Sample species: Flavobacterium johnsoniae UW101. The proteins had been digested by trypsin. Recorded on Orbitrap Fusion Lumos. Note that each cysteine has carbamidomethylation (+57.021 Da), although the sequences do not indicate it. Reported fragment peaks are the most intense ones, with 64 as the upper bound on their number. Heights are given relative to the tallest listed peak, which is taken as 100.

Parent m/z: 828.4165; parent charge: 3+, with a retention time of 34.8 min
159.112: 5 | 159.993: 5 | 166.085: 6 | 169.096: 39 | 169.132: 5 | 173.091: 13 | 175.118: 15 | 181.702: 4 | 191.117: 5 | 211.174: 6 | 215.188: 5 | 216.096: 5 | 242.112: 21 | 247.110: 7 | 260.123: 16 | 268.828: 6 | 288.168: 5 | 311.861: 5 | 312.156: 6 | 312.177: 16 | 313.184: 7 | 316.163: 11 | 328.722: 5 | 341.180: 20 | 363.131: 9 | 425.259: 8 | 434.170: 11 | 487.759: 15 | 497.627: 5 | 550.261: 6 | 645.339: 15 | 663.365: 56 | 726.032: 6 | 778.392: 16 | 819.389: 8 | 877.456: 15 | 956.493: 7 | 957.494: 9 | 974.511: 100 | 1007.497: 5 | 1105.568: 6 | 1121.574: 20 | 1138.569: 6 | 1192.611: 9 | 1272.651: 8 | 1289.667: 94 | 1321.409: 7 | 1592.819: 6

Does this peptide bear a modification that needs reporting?
Yes, it carries oxidation on M6.

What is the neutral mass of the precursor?
It comes to 2482.228 Da, via (m/z − 1.00728) × 3.

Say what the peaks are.
y1 175.12
y2 312.18
y3 425.26
y5 663.37
y6 778.39
y7 877.46
y8 974.51
y8++ 487.76
y9 1121.57
y10 1192.61
y11 1289.67
y11++ 645.34
y14 1592.82
b2 173.09
b3 260.12
y8-H2O 956.49
y11-NH3 1272.65
b3-H2O 242.11
b4-H2O 341.18
PA internal 169.10
SQ internal 216.10
VM[Oxidation] internal 247.11
PVD internal 312.16
PAF internal 316.16
M[Oxidation]SQ internal 363.13
M[Oxidation]SQA internal 434.17
PVDTH internal 550.26

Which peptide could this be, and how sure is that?
TASVVM[Oxidation]SQAFGVPAFPVDTHIHR
How sure: 99%

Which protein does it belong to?
Endonuclease III (nth, A5FH51), residues 122 to 144.

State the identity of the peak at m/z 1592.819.
m/z: 1592.819 | Ion: y14 | Description: the last 14 residues (FGVPAFPVDTHIHR), charge 1+